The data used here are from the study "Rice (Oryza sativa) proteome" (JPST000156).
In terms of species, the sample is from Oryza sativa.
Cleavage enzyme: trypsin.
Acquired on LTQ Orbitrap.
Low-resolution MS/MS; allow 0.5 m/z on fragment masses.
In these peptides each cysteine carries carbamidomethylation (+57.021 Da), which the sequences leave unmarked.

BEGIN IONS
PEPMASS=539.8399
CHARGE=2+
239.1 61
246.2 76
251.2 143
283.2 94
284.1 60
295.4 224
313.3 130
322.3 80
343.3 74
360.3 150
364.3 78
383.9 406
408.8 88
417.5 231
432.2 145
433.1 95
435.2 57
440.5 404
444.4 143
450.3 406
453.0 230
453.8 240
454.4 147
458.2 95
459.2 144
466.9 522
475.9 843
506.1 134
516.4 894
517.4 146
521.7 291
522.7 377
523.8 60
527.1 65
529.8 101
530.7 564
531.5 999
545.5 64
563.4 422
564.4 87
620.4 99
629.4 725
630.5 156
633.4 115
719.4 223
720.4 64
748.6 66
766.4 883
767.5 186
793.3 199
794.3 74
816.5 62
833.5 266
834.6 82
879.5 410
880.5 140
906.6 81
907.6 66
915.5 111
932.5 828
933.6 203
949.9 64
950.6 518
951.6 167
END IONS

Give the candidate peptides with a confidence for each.
1) KALHLGVNVK (0.99)

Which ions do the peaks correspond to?
ion	m/z
y2	246.2
b3	313.3
y3-NH3	343.3
y3	360.3
y7++	383.9
b4-H2O	432.2
y8++	440.5
b4	450.3
y4	459.2
b9++	466.9
y9++	475.9
y5	516.4
y5 13C	517.4
precursor-H2O++	530.7
b5	563.4
b5 13C	564.4
b6	620.4
y6	629.4
y6 13C	630.5
b7	719.4
b7 13C	720.4
y7	766.4
y7 13C	767.5
b8-NH3	816.5
b8	833.5
b8 13C	834.6
y8	879.5
y8 13C	880.5
b9-NH3	915.5
b9	932.5
y9	950.6
y9 13C	951.6

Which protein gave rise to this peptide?
Plasma membrane ATPase (Os04g0656100, Q7XPY2), residues 499 to 508 (not unique: other genes encoding it, 2).

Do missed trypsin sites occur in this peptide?
1 found, after K1.

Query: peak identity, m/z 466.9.
Ion: b9++. m/z: 466.9. Corresponds to the first 9 residues (KALHLGVNV), charge 2+.

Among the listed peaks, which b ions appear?
b3, b4, b5, b6, b7, b8 and b9.